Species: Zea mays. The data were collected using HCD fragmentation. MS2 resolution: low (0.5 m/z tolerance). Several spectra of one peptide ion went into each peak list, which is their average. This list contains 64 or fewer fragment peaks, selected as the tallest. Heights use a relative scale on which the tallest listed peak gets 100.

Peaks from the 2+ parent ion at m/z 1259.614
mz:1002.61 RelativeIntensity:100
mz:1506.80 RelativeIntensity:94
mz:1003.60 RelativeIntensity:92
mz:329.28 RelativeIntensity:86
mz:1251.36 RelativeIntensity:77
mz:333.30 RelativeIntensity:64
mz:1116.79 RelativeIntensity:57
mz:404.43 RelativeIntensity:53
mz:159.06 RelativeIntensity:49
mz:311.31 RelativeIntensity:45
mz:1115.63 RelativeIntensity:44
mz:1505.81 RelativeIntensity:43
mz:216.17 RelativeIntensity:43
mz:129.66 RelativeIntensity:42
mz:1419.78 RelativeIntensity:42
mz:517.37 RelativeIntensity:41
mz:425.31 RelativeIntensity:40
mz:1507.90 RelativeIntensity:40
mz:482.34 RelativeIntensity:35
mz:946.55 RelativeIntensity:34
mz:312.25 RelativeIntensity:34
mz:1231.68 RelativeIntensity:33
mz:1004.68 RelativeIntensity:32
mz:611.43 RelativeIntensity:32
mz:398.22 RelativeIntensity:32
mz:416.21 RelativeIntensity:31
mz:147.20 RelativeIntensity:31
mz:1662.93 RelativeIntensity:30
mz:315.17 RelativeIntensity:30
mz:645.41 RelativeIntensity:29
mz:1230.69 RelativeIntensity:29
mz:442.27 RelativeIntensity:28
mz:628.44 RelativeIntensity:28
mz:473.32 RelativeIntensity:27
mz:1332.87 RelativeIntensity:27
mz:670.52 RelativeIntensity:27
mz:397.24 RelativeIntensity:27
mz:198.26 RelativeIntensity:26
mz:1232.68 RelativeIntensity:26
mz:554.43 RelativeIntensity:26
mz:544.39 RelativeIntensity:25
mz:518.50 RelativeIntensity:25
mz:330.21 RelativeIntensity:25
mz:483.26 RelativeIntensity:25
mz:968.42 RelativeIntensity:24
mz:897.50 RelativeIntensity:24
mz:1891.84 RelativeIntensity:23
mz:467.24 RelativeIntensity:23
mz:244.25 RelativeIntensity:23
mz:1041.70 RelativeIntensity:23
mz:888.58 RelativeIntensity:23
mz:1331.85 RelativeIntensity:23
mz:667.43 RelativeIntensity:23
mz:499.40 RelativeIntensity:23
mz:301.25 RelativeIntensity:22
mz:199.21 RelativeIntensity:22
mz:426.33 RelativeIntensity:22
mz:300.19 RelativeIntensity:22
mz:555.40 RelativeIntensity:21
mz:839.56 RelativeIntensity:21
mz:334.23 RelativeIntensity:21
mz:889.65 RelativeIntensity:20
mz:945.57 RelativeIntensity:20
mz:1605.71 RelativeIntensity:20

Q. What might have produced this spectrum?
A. QSLLGEGGDGVSSTDIGGGWQLAWK
Chance of being right: 99%
Runners-up: none

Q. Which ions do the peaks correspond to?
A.
mz,ion
147.20,y1+
159.06,immonium W
198.26,b2-H2O+
216.17,b2+
301.25,a3+
311.31,b3-H2O+
315.17,y2-H2O+
329.28,b3+
333.30,y2+
404.43,y3+
425.31,b4-NH3+
442.27,b4+
482.34,b5-NH3+
499.40,b5+
517.37,y4+
611.43,b6-NH3+
628.44,b6+
645.41,y5+
667.43,b7-H2O+
839.56,b9-H2O+
888.58,y7+
897.50,b10-NH3+
945.57,y8+
1002.61,y9+
1115.63,y10+
1230.69,y11+
1331.85,y12+
1505.81,y14+

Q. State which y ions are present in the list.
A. y1, y2, y3, y4, y5, y7, y8, y9, y10, y11, y12 and y14.

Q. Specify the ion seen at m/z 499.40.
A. m/z 499.40 is identified as b5+, representing the first 5 residues (QSLLG), charge 1+.

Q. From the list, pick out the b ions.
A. b2, b3, b4, b5 and b6.

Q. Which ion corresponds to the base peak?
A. m/z 1002.61: y9+, the last 9 residues (GGGWQLAWK), charge 1+.